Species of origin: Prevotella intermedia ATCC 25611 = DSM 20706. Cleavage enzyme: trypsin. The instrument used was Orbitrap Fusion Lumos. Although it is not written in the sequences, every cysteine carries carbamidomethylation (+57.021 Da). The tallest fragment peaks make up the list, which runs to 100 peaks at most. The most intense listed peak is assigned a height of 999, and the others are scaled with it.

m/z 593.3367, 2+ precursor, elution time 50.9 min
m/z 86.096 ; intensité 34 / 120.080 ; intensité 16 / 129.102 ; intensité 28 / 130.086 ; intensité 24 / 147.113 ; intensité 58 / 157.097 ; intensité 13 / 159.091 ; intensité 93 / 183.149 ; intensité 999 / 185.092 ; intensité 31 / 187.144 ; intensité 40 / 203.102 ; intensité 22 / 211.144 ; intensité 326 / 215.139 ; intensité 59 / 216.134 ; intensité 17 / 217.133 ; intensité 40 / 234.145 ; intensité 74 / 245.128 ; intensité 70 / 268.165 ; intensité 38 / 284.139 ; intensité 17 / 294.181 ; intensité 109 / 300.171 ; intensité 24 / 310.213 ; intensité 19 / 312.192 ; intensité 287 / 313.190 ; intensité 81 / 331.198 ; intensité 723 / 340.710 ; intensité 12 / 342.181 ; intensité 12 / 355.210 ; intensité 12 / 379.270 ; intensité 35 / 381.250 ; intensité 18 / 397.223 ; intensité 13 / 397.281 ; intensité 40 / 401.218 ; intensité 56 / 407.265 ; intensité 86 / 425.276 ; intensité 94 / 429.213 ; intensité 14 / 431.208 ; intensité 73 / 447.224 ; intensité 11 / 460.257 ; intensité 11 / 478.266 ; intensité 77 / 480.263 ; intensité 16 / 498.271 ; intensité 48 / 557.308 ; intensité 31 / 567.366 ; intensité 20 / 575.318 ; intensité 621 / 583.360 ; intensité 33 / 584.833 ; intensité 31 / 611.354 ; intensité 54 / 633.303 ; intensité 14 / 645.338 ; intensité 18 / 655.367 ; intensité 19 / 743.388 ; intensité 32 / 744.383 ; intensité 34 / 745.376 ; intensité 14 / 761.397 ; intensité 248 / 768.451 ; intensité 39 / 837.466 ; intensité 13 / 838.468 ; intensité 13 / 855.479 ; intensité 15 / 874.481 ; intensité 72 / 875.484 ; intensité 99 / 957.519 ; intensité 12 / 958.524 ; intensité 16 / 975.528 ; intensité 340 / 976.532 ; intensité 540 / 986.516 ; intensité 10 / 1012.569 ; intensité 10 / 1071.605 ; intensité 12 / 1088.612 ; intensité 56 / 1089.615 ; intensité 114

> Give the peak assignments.
y1 +K: 147.113
y2 +S: 234.145
y3 +P: 331.198
y4 +F: 478.266
y5 +P: 575.318
y6 +W: 761.397
y7 +L: 874.481
y8 +T: 975.528
y9 +I: 1088.612
b2 +PI: 211.144
b3 +T: 312.192
b4 +L: 425.276
b5 +W: 611.354
b7 +PF: 855.479
y1-18: 129.102
y1-17: 130.086
y2-18: 216.134
y3-18: 313.190
y4-18: 460.257
y5-18: 557.308
y6-18: 743.388
y8-18: 957.519
b3-18: 294.181
b4-18: 407.265
b7-18: 837.466
a2: 183.149
a4: 397.281
a5: 583.360
int. PS-28: 157.097
int. PS: 185.092
int. IT-28: 187.144
int. IT: 215.139
int. PF-28: 217.133
int. PF: 245.128
int. WP: 284.139
int. LW: 300.171
int. PFP: 342.181
int. LWP: 397.223
int. TLW: 401.218
int. PFPS: 429.213
int. WPF: 431.208
int. TLWP: 498.271
L/I immonium: 86.096
F immonium: 120.080
W immonium: 159.091
b7-18 13C: 838.468

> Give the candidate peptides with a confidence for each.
{"PITLWPFPSK": "99%"}